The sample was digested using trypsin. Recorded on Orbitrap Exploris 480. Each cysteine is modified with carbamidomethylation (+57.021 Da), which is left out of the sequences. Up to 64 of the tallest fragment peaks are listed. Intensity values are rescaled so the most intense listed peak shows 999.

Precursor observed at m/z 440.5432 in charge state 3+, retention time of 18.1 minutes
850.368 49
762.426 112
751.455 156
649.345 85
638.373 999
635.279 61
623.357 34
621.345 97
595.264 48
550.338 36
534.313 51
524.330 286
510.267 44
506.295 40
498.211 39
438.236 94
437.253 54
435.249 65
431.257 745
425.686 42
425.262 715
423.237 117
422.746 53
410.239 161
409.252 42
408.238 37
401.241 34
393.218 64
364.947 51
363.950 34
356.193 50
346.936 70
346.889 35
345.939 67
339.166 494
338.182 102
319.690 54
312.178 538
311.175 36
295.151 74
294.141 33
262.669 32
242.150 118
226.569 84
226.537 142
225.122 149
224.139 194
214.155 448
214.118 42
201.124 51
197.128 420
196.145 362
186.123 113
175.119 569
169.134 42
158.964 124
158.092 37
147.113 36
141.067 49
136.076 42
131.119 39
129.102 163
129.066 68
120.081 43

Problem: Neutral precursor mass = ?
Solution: Result 1318.608 Da; calc: (m/z − 1.00728) × 3.

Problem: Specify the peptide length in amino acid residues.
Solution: 10 amino acid residues.

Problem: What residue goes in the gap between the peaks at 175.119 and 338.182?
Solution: The difference is 163.063, which corresponds to tyrosine (Y), residue mass 163.063.

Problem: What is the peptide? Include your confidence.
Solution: IQDISQHCYR - very high

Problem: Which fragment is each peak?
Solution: imm Y (136.08), y1-NH3 (158.09), y1 (175.12), a2 (214.16), b2-H2O (224.14), b2-NH3 (225.12), b2 (242.15), y2 (338.18), b3-H2O (339.17), y6^2 (425.69), y3 (498.21), y9-NH3^2 (595.26), y4 (635.28), y6 (850.37)
Looks chimeric with: QLNVIHR/2 at m/z 440.26, with y2 (312.18), b3 (356.19), y3 (425.26), y4 (524.33), y5 (638.37), y6 (751.46)